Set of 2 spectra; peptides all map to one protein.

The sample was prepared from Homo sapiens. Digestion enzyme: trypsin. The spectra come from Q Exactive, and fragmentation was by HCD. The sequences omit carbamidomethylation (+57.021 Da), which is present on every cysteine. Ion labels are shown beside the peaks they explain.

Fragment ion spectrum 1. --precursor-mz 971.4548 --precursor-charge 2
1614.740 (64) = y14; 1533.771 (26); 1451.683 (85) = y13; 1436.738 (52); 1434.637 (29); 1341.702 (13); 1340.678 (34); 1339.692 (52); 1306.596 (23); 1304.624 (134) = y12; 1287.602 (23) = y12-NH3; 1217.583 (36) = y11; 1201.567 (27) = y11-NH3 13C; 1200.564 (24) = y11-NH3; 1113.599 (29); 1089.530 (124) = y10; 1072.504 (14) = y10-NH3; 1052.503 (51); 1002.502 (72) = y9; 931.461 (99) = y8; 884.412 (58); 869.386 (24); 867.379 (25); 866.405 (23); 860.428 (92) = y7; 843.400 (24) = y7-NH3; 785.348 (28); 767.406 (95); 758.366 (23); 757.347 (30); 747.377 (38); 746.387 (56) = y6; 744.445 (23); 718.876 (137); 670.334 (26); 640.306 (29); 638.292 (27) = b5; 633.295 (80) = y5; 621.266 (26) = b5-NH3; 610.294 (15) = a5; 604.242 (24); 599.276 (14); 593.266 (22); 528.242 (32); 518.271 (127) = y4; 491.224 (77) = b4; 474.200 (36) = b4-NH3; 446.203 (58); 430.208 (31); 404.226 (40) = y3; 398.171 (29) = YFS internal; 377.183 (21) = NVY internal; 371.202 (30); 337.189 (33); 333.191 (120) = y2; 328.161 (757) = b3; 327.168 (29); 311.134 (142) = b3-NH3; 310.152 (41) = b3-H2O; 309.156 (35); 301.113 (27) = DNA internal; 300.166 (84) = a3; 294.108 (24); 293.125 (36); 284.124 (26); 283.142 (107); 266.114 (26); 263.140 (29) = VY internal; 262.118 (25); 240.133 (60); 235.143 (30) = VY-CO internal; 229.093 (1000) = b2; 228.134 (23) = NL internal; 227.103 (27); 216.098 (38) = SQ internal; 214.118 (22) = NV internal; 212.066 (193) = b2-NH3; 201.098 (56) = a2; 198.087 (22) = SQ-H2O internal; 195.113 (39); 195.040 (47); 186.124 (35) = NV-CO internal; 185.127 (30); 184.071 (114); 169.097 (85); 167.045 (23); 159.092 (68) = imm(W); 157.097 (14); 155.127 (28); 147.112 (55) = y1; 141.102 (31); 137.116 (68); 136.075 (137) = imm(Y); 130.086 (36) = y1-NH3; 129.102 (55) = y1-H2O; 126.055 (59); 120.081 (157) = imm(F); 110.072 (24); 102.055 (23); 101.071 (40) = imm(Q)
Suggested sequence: NNVYFSQSAANLDNAWK
Posterior probability: 0.99

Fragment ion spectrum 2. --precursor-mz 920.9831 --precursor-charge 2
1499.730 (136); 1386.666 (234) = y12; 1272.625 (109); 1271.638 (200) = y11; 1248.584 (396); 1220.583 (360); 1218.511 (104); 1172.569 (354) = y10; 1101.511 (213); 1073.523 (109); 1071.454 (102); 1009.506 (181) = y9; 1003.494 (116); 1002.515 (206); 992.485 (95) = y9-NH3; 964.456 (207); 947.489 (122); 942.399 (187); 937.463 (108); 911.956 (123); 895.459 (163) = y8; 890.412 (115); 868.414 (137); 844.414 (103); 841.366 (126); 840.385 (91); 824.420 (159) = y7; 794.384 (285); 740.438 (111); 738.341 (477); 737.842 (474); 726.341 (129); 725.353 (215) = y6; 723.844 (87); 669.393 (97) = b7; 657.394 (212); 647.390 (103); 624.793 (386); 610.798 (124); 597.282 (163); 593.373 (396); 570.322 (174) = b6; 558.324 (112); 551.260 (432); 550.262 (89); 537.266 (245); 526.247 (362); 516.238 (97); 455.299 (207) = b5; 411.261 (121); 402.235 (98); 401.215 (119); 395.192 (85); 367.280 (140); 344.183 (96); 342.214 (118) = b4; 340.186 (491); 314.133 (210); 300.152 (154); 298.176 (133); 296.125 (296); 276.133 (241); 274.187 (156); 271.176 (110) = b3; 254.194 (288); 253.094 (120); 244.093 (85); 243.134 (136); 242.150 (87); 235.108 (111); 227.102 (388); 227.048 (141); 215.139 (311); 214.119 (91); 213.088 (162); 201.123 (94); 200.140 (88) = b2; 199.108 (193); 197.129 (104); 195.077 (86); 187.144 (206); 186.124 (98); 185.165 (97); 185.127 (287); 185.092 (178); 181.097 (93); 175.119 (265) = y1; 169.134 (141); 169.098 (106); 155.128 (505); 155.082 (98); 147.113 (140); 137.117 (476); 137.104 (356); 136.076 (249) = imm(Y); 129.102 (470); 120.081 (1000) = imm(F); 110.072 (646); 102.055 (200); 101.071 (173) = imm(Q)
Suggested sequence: KAAALDVYNAVSTSFQR
Posterior probability: 0.99

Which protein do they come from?
ATPase family AAA domain-containing protein 5 (ATAD5, Q96QE3).